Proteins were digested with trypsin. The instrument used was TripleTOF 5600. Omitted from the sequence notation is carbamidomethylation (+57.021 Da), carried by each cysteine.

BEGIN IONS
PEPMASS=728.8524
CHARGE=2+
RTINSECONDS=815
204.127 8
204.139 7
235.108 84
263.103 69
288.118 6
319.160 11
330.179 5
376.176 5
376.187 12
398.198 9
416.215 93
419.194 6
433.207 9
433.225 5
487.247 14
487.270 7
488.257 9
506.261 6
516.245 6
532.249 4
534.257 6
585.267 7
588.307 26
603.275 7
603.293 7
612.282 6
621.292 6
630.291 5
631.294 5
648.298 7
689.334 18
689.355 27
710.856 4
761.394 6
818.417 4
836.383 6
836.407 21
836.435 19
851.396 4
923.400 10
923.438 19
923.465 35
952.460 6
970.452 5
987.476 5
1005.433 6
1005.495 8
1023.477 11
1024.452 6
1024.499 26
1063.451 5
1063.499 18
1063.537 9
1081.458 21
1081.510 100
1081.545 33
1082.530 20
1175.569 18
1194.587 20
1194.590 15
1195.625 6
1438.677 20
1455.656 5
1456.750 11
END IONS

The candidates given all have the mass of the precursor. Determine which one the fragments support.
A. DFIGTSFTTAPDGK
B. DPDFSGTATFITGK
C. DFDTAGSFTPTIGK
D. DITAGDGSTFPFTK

DFIGTSFTTAPDGK, listed as A. Matching b and y ions: 16 for A, 0 for B, 2 for C and 0 for D.

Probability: 0.99
Identified fragments: 235.108 [a2] | 263.103 [b2] | 319.160 [y3] | 376.187 [b3] | 398.198 [y4-H2O] | 416.215 [y4] | 433.207 [b4] | 487.247 [y5] | 506.261 [a5] | 516.245 [b5-H2O] | 532.249 [y11-H2O++] | 534.257 [b5] | 588.307 [y6] | 603.275 [b6-H2O] | 621.292 [b6] | 689.355 [y7] | 818.417 [y8-H2O] | 836.407 [y8] | 851.396 [b8-H2O] | 923.438 [y9] | 952.460 [b9-H2O] | 970.452 [b9] | 1023.477 [b10-H2O] | 1024.499 [y10] | 1063.499 [y11-H2O] | 1081.510 [y11] | 1194.590 [y12]